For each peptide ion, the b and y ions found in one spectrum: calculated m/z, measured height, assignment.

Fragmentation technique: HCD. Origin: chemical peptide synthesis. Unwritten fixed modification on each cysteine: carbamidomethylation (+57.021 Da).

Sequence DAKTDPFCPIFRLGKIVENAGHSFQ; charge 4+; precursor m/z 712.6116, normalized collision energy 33
<peaks>
147.076, int 100 [y1]
187.071, int 8 [b2]
266.124, int 3 [b5(2+)]
294.145, int 35 [y2]
314.650, int 7 [b6(2+)]
315.166, int 19 [b3]
380.672, int 1 [y7(2+)]
381.177, int 8 [y3]
388.185, int 4 [b7(2+)]
416.214, int 36 [b4]
445.194, int 1 [y8(2+)]
468.200, int 10 [b8(2+)]
494.728, int 3 [y9(2+)]
518.236, int 9 [y4]
531.241, int 62 [b5]
551.270, int 2 [y10(2+)]
575.257, int 14 [y5]
615.317, int 3 [y11(2+)]
620.666, int 4 [b16(3+)]
628.294, int 22 [b6]
638.351, int 9 [y17(3+)]
646.294, int 11 [y6]
653.689, int 2 [b17(3+)]
691.695, int 10 [y18(3+)]
696.703, int 1 [b18(3+)]
724.853, int 1 [b12(2+)]
740.718, int 4 [y19(3+)]
760.337, int 20 [y7]
773.069, int 54 [y20(3+)]
775.362, int 31 [b7]
777.404, int 3 [b21(3+)]
778.421, int 4 [y14(2+)]
809.906, int 3 [b14(2+)]
811.411, int 12 [y21(3+)]
823.090, int 8 [b22(3+)]
845.093, int 13 [y22(3+)]
851.955, int 4 [y15(2+)]
852.101, int 11 [b23(3+)]
873.953, int 14 [b15(2+)]
887.792, int 3 [y23(3+)]
889.380, int 18 [y8]
908.497, int 4 [y16(2+)]
930.495, int 5 [b16(2+)]
935.393, int 8 [b8]
957.023, int 49 [y17(2+)]
988.448, int 10 [y9]
1037.039, int 16 [y18(2+)]
1101.532, int 3 [y10]
1101.572, int 3 [b19(2+)]
1110.573, int 4 [y19(2+)]
1159.099, int 6 [y20(2+)]
1165.602, int 1 [b21(2+)]
</peaks>

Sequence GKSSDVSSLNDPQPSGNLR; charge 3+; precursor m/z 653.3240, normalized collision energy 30
<peaks>
175.119, int 4 [y1]
186.124, int 3 [b2]
273.156, int 1 [b3]
288.203, int 1 [y2]
322.180, int 23 [y6(2+)]
360.188, int 1 [b4]
402.246, int 1 [y3]
434.735, int 21 [y8(2+)]
459.267, int 4 [y4]
475.215, int 4 [b5]
492.249, int 2 [y9(2+)]
545.754, int 4 [b11(2+)]
546.299, int 6 [y5]
549.270, int 1 [y10(2+)]
574.283, int 10 [b6]
594.281, int 3 [b12(2+)]
643.352, int 100 [y6]
658.310, int 2 [b13(2+)]
661.315, int 4 [b7]
748.347, int 5 [b8]
771.411, int 8 [y7]
861.431, int 5 [b9]
868.464, int 17 [y8]
975.474, int 4 [b10]
983.490, int 2 [y9]
1090.501, int 21 [b11]
1315.612, int 5 [b13]
</peaks>

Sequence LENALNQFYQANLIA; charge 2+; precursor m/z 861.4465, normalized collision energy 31
<peaks>
203.139, int 89 [y2]
243.134, int 54 [b2]
316.223, int 4 [y3]
357.177, int 55 [b3]
428.214, int 100 [b4]
541.298, int 68 [b5]
655.341, int 37 [b6]
783.400, int 49 [b7]
930.468, int 59 [b8]
1093.531, int 39 [b9]
1221.590, int 23 [b10]
1292.627, int 26 [b11]
1406.670, int 27 [b12]
1519.754, int 25 [b13]
</peaks>

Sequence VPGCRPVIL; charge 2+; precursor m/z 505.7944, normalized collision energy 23
<peaks>
132.102, int 4 [y1]
197.128, int 4 [b2]
245.186, int 3 [y2]
334.171, int 1 [b6(2+)]
383.705, int 2 [b7(2+)]
440.247, int 24 [b8(2+)]
441.307, int 1 [y4]
456.260, int 100 [y8(2+)]
570.282, int 2 [b5]
597.408, int 1 [y5]
667.334, int 1 [b6]
757.439, int 2 [y6]
766.403, int 6 [b7]
814.460, int 15 [y7]
879.487, int 4 [b8]
911.513, int 9 [y8]
</peaks>

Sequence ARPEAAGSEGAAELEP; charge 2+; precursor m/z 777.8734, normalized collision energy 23
<peaks>
116.071, int 13 [y1]
245.113, int 6 [y2]
499.239, int 11 [b11(2+)]
534.757, int 14 [b12(2+)]
599.278, int 64 [b13(2+)]
655.820, int 44 [b14(2+)]
720.342, int 100 [b15(2+)]
926.433, int 10 [b10]
997.470, int 12 [b11]
1068.507, int 8 [b12]
1197.549, int 35 [b13]
1310.634, int 19 [b14]
1439.676, int 21 [b15]
</peaks>

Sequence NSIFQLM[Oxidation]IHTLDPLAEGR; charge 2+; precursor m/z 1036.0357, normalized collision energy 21
<peaks>
175.119, int 8 [y1]
232.140, int 9 [y2]
315.166, int 6 [b3]
361.183, int 4 [y3]
611.333, int 3 [y11(2+)]
642.357, int 100 [y6]
703.377, int 5 [b6]
741.393, int 3 [y13(2+)]
757.384, int 16 [y7]
805.422, int 6 [y14(2+)]
850.413, int 6 [b7]
870.468, int 6 [y8]
878.956, int 16 [y15(2+)]
935.498, int 6 [y16(2+)]
963.497, int 9 [b8]
971.516, int 16 [y9]
1100.556, int 10 [b9]
1108.575, int 23 [y10]
1201.603, int 6 [b10]
1221.659, int 11 [y11]
1314.688, int 8 [b11]
1368.694, int 7 [y12]
1429.714, int 45 [b12]
1481.778, int 5 [y13]
1839.931, int 5 [b16]
</peaks>